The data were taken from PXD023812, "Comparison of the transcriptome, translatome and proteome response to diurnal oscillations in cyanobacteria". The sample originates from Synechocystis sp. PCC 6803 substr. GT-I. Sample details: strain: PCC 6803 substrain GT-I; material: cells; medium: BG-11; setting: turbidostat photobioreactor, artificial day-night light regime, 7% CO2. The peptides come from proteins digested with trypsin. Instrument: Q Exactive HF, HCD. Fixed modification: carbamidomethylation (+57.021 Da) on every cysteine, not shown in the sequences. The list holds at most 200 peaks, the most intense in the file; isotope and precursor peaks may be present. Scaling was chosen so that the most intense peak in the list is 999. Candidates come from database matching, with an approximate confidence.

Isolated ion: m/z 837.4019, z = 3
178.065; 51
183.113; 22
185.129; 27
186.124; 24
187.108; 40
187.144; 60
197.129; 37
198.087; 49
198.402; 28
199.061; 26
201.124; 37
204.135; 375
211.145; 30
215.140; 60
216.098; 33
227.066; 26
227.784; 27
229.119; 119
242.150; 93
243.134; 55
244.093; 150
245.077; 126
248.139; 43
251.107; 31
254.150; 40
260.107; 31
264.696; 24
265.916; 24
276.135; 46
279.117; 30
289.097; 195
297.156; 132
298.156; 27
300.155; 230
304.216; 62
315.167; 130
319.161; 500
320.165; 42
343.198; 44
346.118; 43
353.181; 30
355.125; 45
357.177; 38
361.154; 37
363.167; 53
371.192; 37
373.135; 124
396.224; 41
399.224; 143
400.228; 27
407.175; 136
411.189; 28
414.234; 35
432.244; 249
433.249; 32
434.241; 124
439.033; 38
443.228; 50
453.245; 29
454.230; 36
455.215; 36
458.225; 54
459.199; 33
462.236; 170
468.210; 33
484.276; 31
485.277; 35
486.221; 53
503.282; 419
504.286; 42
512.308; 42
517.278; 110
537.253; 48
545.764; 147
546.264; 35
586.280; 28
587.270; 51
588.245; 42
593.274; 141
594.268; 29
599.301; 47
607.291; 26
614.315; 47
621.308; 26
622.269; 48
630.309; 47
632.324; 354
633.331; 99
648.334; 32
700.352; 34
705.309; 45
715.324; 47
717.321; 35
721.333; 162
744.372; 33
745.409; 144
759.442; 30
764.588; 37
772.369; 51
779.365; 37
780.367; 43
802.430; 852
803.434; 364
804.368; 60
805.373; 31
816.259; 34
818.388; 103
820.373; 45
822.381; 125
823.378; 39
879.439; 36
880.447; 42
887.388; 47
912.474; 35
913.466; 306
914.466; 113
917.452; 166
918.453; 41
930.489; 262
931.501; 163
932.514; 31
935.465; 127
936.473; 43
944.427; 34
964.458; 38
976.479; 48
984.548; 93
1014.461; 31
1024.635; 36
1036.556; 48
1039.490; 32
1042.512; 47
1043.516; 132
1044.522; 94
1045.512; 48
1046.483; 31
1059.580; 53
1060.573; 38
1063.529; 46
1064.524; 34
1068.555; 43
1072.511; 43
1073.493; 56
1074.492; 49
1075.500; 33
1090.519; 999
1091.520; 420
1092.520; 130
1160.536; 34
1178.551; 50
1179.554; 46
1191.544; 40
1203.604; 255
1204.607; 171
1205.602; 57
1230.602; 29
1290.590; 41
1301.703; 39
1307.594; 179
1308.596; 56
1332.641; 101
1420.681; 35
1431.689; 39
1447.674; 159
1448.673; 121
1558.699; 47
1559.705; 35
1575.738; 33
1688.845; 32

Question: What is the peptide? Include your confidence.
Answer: VSQFMQTLQDEICQGLEALDGK
Reliability: confident, 99%

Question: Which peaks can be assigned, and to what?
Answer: 185.129 is internal AL, 186.124 is y2-H2O, 187.108 is b2, 187.144 is internal TL-CO, 197.129 is internal TL-H2O, 198.087 is internal SQ-H2O, 201.124 is internal LD-CO, 204.135 is y2, 215.140 is internal TL, 216.098 is internal SQ, 227.066 is internal DE-H2O, 229.119 is internal LD, 242.150 is internal LQ, 243.134 is internal EI, 244.093 is internal QD, 245.077 is internal DE, 248.139 is internal QF-CO, 260.107 is internal MQ, 276.135 is internal QF, 279.117 is internal FM, 289.097 is internal CQ, 297.156 is b3-H2O, 300.155 is internal GLE, 315.167 is b3, 319.161 is y3, 320.165 is y3+i, 343.198 is internal QTL, 346.118 is internal CQG, 355.125 is internal QDE-H2O, 357.177 is internal LQD, 361.154 is internal MQT, 363.167 is internal SQF, 371.192 is internal GLEA, 373.135 is internal QDE, 407.175 is internal QFM, 414.234 is y4-H2O, 432.244 is y4, 433.249 is y4+i, 434.241 is a4, 458.225 is internal TLQD, 459.199 is internal ICQG, 462.236 is b4, 485.277 is y5-H2O, 486.221 is internal LQDE, 503.282 is y5, 504.286 is y5+i, 537.253 is y10-NH3^2, 545.764 is y10^2, 546.264 is y10^2+i, 593.274 is b5, 614.315 is y6-H2O, 632.324 is y6, 633.331 is y6+i, 721.333 is b6, 745.409 is y7, 779.365 is y14-H2O^2, 802.430 is y8, 803.434 is y8+i, 804.368 is b7-H2O, 805.373 is b7-H2O+i, 822.381 is b7, 823.378 is b7+i, 912.474 is y9-H2O, 913.466 is y9-NH3, 914.466 is y9-NH3+i, 917.452 is b8-H2O, 918.453 is b8-H2O+i, 930.489 is y9, 935.465 is b8, 936.473 is b8+i, 1045.512 is b9-H2O, 1063.529 is b9, 1064.524 is b9+i, 1072.511 is y10-H2O, 1073.493 is y10-NH3, 1074.492 is y10-NH3+i, 1075.500 is y10-NH3+2i, 1090.519 is y10, 1091.520 is y10+i, 1092.520 is y10+2i, 1160.536 is b10-H2O, 1178.551 is b10, 1179.554 is b10+i, 1203.604 is y11, 1204.607 is y11+i, 1205.602 is y11+2i, 1307.594 is b11, 1308.596 is b11+i, 1332.641 is y12, 1420.681 is b12, 1447.674 is y13, 1448.673 is y13+i, 1558.699 is y14-NH3, 1559.705 is y14-NH3+i, 1575.738 is y14

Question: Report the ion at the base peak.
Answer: m/z 1090.519 is due to y10, that is, the last 10 residues (CQGLEALDGK), charge 1+.

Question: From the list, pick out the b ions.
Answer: b2, b3, b4, b5, b6, b7, b8, b9, b10, b11 and b12.

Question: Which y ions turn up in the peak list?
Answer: y2, y3, y4, y5, y6, y7, y8, y9, y10, y11, y12, y13 and y14.

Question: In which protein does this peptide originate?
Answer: Oxygen-dependent coproporphyrinogen-III oxidase (hemF, P72848), residues 24 to 45.